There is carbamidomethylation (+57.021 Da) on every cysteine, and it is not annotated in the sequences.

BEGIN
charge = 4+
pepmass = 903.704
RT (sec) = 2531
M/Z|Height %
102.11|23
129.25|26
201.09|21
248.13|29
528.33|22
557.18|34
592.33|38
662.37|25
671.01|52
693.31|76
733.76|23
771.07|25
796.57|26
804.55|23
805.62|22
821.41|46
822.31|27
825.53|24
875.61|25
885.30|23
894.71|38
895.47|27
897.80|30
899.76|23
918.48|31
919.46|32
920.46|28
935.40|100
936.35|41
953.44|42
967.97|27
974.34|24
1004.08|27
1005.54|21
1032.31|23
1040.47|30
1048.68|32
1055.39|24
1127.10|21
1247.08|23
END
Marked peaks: 248.13 y2 +TK; 592.33 y5 +SEQ; 693.31 y6 +T; 821.41 y7 +Q; 935.40 y8 +N; 1048.68 y9 +L; 528.33 b9^2; 557.18 b10^2 +G; 671.01 b12^2 +VE; 771.07 b14^2 +IS; 1032.31 b19^2; 1247.08 b23^2; 1055.39 b9 or y29-H2O^3; 822.31 y7 13C; 936.35 y8 13C
Proposed peptide: TSNQLHCTLGVEISPKLLAGEEDALNQTSEQTK, probability 90%
Explained intensity: 47%; Backbone bonds with an ion: 12 of 32; Neutral mass: 3610.787 Da

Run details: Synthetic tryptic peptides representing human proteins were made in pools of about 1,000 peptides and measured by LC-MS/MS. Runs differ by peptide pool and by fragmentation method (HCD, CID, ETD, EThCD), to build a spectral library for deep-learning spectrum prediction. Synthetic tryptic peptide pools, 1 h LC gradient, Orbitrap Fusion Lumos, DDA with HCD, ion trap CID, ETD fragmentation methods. Conditions of this sample: run type: standard; material: synthetic tryptic peptide pool. Fragmentation was done with HCD. MS2 resolution: low (0.5 m/z tolerance). Material: synthetic peptides.